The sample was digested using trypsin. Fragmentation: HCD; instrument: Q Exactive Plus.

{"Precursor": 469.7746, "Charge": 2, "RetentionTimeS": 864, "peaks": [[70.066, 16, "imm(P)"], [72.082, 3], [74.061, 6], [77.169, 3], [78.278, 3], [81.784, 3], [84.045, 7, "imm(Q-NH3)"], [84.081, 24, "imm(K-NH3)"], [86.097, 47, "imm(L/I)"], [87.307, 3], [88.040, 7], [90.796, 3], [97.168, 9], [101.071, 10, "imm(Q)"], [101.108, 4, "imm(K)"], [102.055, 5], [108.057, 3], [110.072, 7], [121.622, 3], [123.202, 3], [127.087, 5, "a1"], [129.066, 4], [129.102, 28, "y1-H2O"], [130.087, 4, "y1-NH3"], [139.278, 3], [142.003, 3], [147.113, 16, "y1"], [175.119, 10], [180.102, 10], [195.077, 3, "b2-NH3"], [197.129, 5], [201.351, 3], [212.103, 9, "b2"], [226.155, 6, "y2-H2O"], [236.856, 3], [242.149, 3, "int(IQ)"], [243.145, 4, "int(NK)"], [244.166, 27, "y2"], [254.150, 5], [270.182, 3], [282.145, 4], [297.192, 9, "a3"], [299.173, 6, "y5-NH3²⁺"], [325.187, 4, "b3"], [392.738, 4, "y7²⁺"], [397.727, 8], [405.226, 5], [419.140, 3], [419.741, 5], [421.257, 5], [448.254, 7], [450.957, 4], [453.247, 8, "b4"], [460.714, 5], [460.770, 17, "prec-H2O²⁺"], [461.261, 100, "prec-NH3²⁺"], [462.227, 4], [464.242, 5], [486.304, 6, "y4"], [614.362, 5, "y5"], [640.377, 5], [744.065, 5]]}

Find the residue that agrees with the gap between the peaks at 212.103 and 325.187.
The observed gap, 113.084, agrees with the residue mass of leucine or isoleucine (L/I), 113.084.

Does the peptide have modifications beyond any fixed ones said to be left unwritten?
Yes. Reportable: an acetaldehyde adduct on the N-terminus.

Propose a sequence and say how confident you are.
(+26)-QGIQNKPK
Reliability: very likely, 90%

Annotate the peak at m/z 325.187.
The peak at m/z 325.187 is assigned to b3, which represents the first 3 residues (QGI), charge 1+.

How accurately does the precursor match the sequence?
Calculation gives m/z 469.7745, hence an error of +0.1 ppm.

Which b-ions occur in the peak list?
b2, b3 and b4.